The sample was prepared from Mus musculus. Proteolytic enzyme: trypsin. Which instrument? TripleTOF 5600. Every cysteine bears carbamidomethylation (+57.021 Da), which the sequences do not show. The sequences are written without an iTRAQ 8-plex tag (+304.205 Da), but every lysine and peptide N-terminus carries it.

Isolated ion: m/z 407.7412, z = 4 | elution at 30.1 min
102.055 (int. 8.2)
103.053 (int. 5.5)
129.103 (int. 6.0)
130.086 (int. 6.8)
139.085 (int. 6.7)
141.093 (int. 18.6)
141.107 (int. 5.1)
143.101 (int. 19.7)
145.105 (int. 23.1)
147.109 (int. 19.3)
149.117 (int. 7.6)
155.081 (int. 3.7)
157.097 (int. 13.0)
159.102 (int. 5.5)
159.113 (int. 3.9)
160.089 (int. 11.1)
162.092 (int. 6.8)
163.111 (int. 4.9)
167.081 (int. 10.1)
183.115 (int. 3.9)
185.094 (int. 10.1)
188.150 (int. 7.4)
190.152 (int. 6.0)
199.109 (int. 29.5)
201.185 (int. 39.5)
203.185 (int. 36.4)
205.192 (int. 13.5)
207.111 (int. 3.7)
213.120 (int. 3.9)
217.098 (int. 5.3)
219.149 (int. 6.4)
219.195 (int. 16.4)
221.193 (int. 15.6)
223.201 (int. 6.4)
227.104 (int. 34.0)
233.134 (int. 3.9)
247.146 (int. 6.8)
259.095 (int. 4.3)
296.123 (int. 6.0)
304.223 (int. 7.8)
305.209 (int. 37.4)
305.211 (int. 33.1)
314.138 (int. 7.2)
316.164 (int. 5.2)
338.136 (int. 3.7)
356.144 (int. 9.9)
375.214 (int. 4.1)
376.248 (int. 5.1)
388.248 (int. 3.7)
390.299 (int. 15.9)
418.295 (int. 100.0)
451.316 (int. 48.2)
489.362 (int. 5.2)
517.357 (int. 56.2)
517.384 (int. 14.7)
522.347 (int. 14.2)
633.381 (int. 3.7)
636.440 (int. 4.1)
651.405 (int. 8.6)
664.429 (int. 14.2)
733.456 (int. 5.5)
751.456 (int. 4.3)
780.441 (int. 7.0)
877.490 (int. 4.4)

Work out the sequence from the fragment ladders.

From precursor m/z 407.7412 and charge 4+, the neutral mass comes to 1626.936 Da.

From the C-terminus, the y series, with water plus one proton (19.018) as its origin:
y1 451.316: +432.298 = K(+304.21)
y2 522.347: +71.031 = A
y3 651.405: +129.058 = E
y4 780.441: +129.036 = E
y5 877.490: +97.049 = P
Between the last y ion and the whole peptide (MH+): 750.45 = a stretch of undetermined residues

Start at 1.007 (a proton) and follow the b series from the N-terminus:
b1 418.295: +417.288 = L/I with the terminal +304.21
b2 517.357: +99.062 = V
b3 664.429: +147.072 = F
b4 751.456: +87.027 = S

The matched peptide is IVFSPEEAK, calculated mass 1626.944 Da. Note that the steps do not separate L from I.

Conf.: 99%
Assignments:
418.295 → b1
517.357 → b2
451.316 → y1
305.211 → tag ion
390.299 → a1
664.429 → b3
522.347 → y2
356.144 → internal-PEE
651.405 → y3
102.055 → E immonium
780.441 → y4
733.456 → b4-H2O
489.362 → a2
877.490 → y5
751.456 → b4
636.440 → a3
338.136 → internal-PEE-H2O
633.381 → y3-H2O